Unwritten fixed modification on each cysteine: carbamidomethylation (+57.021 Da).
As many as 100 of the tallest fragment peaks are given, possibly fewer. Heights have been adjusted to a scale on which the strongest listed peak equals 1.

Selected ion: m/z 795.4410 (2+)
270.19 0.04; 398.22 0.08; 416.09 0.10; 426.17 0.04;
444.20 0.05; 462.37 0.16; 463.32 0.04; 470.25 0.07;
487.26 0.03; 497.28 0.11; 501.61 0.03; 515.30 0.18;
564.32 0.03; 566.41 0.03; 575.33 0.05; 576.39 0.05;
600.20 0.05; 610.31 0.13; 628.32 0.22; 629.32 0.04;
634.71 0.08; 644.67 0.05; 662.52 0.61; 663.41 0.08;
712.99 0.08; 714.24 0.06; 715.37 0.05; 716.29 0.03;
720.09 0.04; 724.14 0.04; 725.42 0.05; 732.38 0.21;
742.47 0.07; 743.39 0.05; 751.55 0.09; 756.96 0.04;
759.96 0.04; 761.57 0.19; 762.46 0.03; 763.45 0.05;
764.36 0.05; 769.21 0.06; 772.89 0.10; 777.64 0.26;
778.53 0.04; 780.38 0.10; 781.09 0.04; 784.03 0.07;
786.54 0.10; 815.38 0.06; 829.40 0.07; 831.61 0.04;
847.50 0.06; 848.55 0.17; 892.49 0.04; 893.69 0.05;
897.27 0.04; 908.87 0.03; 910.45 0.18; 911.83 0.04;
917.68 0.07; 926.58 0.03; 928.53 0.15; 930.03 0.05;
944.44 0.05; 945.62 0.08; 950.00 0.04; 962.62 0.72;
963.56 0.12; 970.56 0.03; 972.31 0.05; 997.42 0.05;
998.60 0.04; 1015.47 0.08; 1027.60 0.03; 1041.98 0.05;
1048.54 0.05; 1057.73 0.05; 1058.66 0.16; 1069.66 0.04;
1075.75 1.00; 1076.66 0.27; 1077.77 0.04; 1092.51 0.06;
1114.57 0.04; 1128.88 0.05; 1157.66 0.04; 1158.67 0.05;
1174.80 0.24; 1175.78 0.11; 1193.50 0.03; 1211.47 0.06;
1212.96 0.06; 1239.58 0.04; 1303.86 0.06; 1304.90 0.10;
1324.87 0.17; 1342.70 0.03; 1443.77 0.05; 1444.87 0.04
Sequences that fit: {"ASGAEVINSVSLTLTK": "99%"}
PTMs: none
Chemical formula: C68H120N18O25
Calculated monoisotopic mass: 1588.8672 Da
Share of listed intensity explained: 63%
Backbone bonds with an ion: 12 of 15
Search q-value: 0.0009
Protein's organism: Acanthamoeba castellanii
Fragment matches: [(1075.75, "y10"), (962.62, "y9"), (662.52, "y6"), (1076.66, "y10 M+1"), (1174.80, "y11"), (628.32, "b7"), (761.57, "y7"), (910.45, "b10-H2O"), (515.30, "b6"), (1324.87, "b14-H2O"), (848.55, "y8"), (462.37, "y4"), (1058.66, "y10-NH3"), (928.53, "b10"), (610.31, "b7-H2O"), (963.56, "y9 M+1"), (497.28, "b6-H2O"), (1175.78, "y11 M+1"), (786.54, "precursor-H2O++"), (416.09, "y8-H2O++ or b5"), (945.62, "y9-NH3"), (663.41, "y6 M+1"), (398.22, "b5-H2O"), (1015.47, "b11"), (742.47, "b8"), (829.40, "b9"), (1303.86, "y12"), (1057.73, "y10-H2O"), (1443.77, "b15"), (725.42, "b8-NH3"), (1444.87, "b15 M+1"), (629.32, "b7 M+1"), (759.96, "y15++"), (463.32, "y4 M+1"), (831.61, "y8-NH3"), (762.46, "y7 M+1"), (487.26, "a6"), (1342.70, "b14")]

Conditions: The sample derives from Acanthamoeba castellanii. Conditions of this sample: strain: ATCC 30010; material: extracellular vesicles from culture supernatant; medium: PYG medium (proteose peptone yeast extract glucose); extract: exosome-like vesicle protein, trypsin digest, desalted. Peptides were produced with trypsin as the protease. Fragmentation: CID; instrument: LTQ Orbitrap. Low-resolution MS/MS; allow 0.5 m/z on fragment masses.